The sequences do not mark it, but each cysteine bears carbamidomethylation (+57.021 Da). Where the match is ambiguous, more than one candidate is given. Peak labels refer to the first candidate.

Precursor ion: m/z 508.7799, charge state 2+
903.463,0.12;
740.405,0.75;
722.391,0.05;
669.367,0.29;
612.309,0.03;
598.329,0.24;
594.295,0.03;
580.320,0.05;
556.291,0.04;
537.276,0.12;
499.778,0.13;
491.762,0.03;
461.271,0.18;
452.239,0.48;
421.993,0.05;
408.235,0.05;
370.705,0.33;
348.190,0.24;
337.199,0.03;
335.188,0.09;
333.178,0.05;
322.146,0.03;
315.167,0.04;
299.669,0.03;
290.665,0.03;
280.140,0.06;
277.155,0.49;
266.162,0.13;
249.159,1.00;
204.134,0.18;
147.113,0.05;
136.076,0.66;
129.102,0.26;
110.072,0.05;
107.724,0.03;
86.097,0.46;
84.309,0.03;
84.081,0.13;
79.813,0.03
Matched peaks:
mz,ion
249.159,a2
740.405,y7
136.076,immonium Y
277.155,b2
452.239,y8(2+)
86.097,immonium L/I
370.705,y7(2+)
669.367,y6
129.102,y1-H2O
598.329,y5
348.190,b3
204.134,y2
461.271,y4
499.778,precursor-H2O(2+)
84.081,immonium K-NH3
266.162,int. HK
903.463,y8
335.188,y6(2+)
280.140,int. AAH
580.320,y5-H2O
408.235,int. AAHK
147.113,y1
333.178,y3
110.072,immonium H
722.391,y7-H2O
556.291,b5
315.167,y3-H2O
337.199,int. AHK
299.669,y5(2+)
290.665,y5-H2O(2+)
Likeliest peptide: LYAAHKEGK (confidence 99%)
Formula: C46H73N13O13
Mass error: +0.2 ppm
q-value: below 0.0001
From protein: T-complex protein 1 subunit theta (100116313, A0A7M7J578)
Protein's organism: Nasonia vitripennis

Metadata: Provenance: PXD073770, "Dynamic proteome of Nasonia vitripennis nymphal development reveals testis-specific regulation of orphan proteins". Origin (species): Nasonia vitripennis. Protein cleavage by trypsin. What were the spectra measured on? Q Exactive HF.